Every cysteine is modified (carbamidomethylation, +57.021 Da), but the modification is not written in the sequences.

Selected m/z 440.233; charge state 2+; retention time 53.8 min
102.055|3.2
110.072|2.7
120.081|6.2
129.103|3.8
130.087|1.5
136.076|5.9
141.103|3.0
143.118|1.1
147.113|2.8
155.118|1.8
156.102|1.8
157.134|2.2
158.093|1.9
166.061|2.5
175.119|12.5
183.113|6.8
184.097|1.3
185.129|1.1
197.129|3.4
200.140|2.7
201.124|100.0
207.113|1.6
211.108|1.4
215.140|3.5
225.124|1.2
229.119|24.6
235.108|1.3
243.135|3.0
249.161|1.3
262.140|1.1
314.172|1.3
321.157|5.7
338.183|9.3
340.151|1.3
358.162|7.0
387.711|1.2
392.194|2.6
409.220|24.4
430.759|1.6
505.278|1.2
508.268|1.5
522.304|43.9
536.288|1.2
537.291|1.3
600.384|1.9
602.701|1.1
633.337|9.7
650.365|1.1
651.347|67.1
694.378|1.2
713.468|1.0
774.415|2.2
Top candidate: DLELAYR, probability 0.95
Calculated monoisotopic mass: 878.4498 Da
Intensity explained: 85%
Cleavages seen: 5 of 6
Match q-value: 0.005
Protein: Small ribosomal subunit protein mS39 (Ptcd3, A0A8C2LV87)
Neutral mass: 878.451 Da
Stretches of unproven order: D1-L2
Labelled peaks:
102.055|3.2 [Imm-E]
110.072|2.7 [unknown]
120.081|6.2 [unknown]
129.103|3.8 [unknown]
130.087|1.5 [unknown]
136.076|5.9 [Imm-Y]
141.103|3.0 [unknown]
143.118|1.1 [unknown]
147.113|2.8 [unknown]
155.118|1.8 [unknown]
156.102|1.8 [unknown]
157.134|2.2 [int. LA-CO]
158.093|1.9 [y1-NH3+]
166.061|2.5 [unknown]
175.119|12.5 [y1+]
183.113|6.8 [unknown]
184.097|1.3 [unknown]
185.129|1.1 [int. LA]
197.129|3.4 [unknown]
200.140|2.7 [unknown]
201.124|100.0 [a2+]
207.113|1.6 [int. AY-CO]
211.108|1.4 [b2-H2O+]
215.140|3.5 [int. LE-CO]
225.124|1.2 [int. LE-H2O]
229.119|24.6 [b2+]
235.108|1.3 [int. AY]
243.135|3.0 [int. LE]
249.161|1.3 [unknown]
262.140|1.1 [unknown]
314.172|1.3 [int. ELA]
321.157|5.7 [y2-NH3+]
338.183|9.3 [y2+]
340.151|1.3 [b3-H2O+]
358.162|7.0 [b3+]
387.711|1.2 [unknown]
392.194|2.6 [y3-NH3+]
409.220|24.4 [y3+]
430.759|1.6 [unknown]
505.278|1.2 [y4-NH3+]
508.268|1.5 [unknown]
522.304|43.9 [y4+]
536.288|1.2 [unknown]
537.291|1.3 [unknown]
600.384|1.9 [unknown]
602.701|1.1 [unknown]
633.337|9.7 [y5-H2O+]
650.365|1.1 [unknown]
651.347|67.1 [y5+]
694.378|1.2 [unknown]
713.468|1.0 [unknown]
774.415|2.2 [unknown]

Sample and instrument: The sample analysed here came from Cricetulus griseus. The sample: strain: CHO-K1GS (non-antibody producing); material: cell pellet; medium: CD FortiCHO with 4 mM L-glutamine; treatment: cycloheximide before harvest; dose: 100 µg/ml for 5 min; time: 96 h (exponential phase). Proteins were digested with trypsin. Spectra were recorded on Orbitrap Eclipse using HCD fragmentation.